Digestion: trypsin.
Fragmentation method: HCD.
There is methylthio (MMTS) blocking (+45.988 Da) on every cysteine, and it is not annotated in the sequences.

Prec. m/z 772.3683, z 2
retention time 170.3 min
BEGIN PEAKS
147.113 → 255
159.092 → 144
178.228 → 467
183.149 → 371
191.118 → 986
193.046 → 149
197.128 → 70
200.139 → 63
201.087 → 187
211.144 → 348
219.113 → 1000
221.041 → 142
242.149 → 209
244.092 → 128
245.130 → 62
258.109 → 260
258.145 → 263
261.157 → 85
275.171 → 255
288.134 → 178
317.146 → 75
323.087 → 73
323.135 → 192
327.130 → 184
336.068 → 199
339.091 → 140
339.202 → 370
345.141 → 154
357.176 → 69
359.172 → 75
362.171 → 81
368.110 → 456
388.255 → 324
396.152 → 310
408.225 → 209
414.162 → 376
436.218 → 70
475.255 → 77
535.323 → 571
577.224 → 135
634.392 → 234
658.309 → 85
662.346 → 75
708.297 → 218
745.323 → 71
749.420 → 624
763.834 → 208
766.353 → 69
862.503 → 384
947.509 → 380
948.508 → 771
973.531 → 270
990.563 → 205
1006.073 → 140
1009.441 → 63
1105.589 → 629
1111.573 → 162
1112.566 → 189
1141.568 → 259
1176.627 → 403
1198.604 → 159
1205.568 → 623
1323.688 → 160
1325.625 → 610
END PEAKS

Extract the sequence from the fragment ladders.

Precursor record: m/z 772.3683 | charge 2+ | neutral mass 1542.722 Da.

y ladder (C-terminus first), start = water + proton (19.018):
y1 147.113: +128.095 = K
y2 275.171: +128.058 = Q
y3 388.255: +113.084 = L/I
y4 535.323: +147.068 = F
y5 634.392: +99.069 = V
y6 749.420: +115.028 = D
y7 862.503: +113.083 = L/I
y8 990.563: +128.060 = Q
y9 1105.589: +115.026 = D
y10 1176.627: +71.038 = A
y11 1325.625: +148.998 = C(+45.99)
Last y ion to MH+: 218.10 = a mass that would fit A + F

We read the b series from the N-terminus, starting from a proton (1.007):
b2 219.113: +218.106 = a mass that would fit A + F
b3 368.110: +148.997 = C(+45.99)

From these steps alone: (218.106 Da)CADQLDVFLQK. Any L could be I.

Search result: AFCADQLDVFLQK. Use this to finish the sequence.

The gap of 218.106 is AF, calculated 218.106.
Peptide mass: 1542.721 Da (calculated).

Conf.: 99%
Explained peaks: 147.113 (y1), 191.118 (a2), 193.046 (internal CA-CO), 219.113 (b2), 221.041 (internal CA), 242.149 (internal QL), 244.092 (internal DQ), 258.145 (y2-NH3), 261.157 (internal FL), 275.171 (y2), 336.068 (internal CAD), 357.176 (internal DQL), 362.171 (internal DVF), 368.110 (b3), 388.255 (y3), 475.255 (internal LDVF), 535.323 (y4), 634.392 (y5), 749.420 (y6), 862.503 (y7), 973.531 (y8-NH3), 990.563 (y8), 1105.589 (y9), 1176.627 (y10), 1325.625 (y11)